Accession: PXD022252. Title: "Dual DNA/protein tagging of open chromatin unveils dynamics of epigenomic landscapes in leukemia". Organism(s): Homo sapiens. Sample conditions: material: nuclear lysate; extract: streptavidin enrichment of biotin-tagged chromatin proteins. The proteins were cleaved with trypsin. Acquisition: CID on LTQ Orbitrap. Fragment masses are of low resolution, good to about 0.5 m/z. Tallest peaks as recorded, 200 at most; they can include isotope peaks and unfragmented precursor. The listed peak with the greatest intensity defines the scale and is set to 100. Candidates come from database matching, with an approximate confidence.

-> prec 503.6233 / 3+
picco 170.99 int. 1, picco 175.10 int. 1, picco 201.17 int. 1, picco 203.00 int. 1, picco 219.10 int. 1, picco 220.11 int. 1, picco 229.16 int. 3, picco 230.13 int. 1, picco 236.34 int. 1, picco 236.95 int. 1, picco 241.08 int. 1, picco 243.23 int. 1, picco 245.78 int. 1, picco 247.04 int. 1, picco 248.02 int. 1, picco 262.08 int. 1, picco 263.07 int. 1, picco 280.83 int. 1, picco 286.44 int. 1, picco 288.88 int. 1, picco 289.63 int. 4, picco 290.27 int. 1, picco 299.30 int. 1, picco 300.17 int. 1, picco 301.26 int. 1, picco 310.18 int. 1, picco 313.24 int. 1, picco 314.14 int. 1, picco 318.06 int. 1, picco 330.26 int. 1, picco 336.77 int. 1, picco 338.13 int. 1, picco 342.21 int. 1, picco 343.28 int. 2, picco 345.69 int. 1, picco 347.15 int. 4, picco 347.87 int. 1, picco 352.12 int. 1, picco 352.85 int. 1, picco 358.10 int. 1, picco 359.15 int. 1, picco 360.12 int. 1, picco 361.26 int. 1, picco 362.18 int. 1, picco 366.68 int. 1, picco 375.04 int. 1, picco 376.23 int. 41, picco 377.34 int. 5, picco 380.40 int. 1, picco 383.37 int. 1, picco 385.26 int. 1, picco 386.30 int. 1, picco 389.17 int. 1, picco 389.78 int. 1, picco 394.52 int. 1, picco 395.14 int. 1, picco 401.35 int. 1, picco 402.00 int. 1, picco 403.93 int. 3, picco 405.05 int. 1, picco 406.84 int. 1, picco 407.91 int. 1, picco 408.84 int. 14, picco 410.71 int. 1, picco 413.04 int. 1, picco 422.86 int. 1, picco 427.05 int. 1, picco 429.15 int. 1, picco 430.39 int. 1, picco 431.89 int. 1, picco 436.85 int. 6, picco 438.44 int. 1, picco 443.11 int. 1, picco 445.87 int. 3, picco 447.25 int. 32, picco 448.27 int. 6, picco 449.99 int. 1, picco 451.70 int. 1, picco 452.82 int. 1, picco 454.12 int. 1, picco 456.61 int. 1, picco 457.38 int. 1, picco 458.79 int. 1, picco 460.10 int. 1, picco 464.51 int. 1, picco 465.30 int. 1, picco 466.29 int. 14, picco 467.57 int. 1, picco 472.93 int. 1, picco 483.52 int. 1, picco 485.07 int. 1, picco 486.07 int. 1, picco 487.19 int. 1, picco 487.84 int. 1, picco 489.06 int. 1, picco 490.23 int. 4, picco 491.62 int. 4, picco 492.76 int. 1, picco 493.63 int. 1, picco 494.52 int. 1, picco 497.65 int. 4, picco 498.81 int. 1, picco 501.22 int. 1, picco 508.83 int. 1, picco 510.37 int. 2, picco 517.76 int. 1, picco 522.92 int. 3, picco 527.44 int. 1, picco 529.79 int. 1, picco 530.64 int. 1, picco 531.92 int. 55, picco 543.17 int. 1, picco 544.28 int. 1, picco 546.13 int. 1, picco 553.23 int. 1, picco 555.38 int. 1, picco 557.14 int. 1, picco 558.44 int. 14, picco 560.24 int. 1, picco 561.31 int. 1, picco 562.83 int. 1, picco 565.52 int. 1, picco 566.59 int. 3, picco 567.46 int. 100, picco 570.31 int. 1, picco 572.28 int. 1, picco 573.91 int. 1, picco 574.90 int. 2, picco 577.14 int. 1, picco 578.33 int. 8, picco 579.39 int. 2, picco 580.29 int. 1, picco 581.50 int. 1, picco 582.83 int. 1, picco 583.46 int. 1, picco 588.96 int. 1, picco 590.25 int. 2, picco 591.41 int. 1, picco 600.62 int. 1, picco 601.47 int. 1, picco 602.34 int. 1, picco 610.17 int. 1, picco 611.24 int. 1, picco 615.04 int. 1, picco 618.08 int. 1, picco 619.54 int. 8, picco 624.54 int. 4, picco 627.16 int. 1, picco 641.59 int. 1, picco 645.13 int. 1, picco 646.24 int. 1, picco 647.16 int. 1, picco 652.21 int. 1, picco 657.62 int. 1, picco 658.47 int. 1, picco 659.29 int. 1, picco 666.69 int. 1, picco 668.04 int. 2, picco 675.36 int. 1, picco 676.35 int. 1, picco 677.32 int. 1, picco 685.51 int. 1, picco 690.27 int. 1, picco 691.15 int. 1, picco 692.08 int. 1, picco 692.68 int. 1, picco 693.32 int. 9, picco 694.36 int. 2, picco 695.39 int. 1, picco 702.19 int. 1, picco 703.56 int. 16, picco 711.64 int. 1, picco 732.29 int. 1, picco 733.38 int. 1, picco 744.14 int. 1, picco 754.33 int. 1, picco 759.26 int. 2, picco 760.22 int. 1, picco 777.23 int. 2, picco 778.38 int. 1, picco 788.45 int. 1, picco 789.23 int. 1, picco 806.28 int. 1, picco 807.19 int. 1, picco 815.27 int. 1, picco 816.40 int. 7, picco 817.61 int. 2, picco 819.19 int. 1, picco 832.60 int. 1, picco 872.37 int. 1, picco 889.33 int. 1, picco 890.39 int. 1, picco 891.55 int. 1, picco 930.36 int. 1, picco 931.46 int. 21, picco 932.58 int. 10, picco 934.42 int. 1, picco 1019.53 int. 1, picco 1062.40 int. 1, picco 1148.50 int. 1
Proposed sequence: [TMT6plex]-QMTLLDMAK[TMT6plex] [very high, 98%]
Share of listed intensity explained: 74%; Bonds covered: 5 of 8; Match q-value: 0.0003; Protein's organism: Homo sapiens; Residues the ladder does not order: Q1-L4
Annotated peaks:
376.23  y1 +K[TMT6plex]
447.25  y2 +A
578.33  y3 +M
289.63  y3^2
693.32  y4 +D
347.15  y4^2
403.93  y5^2 +L
816.40  b5
408.84  b5^2
931.46  b6 +D
466.29  b6^2
531.92  b7^2 +M
567.46  b8^2 +A
522.92  b7-18^2
558.44  b8-18^2
497.65  parent-18^3
377.34  y1 isotope
448.27  y2 isotope
579.39  y3 isotope
694.36  y4 isotope
932.58  b6 isotope